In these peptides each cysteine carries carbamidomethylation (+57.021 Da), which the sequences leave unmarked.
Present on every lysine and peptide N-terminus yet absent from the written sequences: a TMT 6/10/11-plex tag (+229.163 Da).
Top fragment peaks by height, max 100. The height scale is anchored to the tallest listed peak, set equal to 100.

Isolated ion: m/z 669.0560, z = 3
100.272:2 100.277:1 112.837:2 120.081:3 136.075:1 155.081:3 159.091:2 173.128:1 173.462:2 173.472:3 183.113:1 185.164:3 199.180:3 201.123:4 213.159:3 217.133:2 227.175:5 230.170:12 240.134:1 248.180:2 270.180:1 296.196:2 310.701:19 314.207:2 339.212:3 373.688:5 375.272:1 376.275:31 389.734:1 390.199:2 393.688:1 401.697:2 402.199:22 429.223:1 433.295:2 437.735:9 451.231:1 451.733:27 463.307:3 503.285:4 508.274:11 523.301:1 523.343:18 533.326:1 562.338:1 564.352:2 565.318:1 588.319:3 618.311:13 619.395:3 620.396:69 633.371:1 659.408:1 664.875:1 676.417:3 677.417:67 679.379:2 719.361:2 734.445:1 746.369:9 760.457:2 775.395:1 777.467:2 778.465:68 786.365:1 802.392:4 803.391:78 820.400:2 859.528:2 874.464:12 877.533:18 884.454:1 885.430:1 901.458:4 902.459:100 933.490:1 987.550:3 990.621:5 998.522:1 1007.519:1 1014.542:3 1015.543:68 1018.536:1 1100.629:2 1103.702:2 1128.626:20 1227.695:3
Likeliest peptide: CLDQGVLLVTGPFK (prob. 99%)
Mods: only the fixed ones; Calculated monoisotopic mass: 2004.1484 Da; Precursor mass error: -1.1 ppm; Species: Chaetomium thermophilum; Neutral mass: 2004.146 Da
Interpreted peaks:
120.081,imm(F)
155.081,int(GP)
173.128,int(VT-CO)
183.113,int(VT-H2O)
185.164,int(VL-CO)
199.180,int(LL-CO)
201.123,int(VT)
213.159,int(VL)
227.175,int(LL)
230.170,whole tag
270.180,int(GVL)
296.196,int(LVT-H2O)
310.701,y3^2+
314.207,int(LVT)
339.212,y4^2+
376.275,y1
389.734,y5^2+
390.199,b1
503.285,b2
523.343,y2
618.311,b3
620.396,y3
659.408,y4-H2O
677.417,y4
746.369,b4
760.457,y5-H2O
775.395,a5
778.465,y5
786.365,b5-NH3
803.391,b5
859.528,y6-H2O
874.464,a6
877.533,y6
884.454,b6-H2O
885.430,b6-NH3
902.459,b6
987.550,a7
990.621,y7
998.522,b7-NH3
1015.543,b7
1100.629,a8
1103.702,y8
1128.626,b8
1227.695,b9

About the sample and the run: The sample originates from Thermochaetoides thermophila. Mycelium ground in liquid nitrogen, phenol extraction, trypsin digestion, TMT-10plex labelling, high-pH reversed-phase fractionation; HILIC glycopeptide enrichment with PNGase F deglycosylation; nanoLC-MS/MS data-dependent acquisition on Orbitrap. Recorded for this sample: strain: CGMCC 3.17990; material: mycelium; medium: CCM medium; time: 3 days growth; temperature: 30, 50 and 55 °C mixed in one TMT set; fraction: 2. Peptides were produced with trypsin as the protease. Acquisition: HCD on Q Exactive Plus.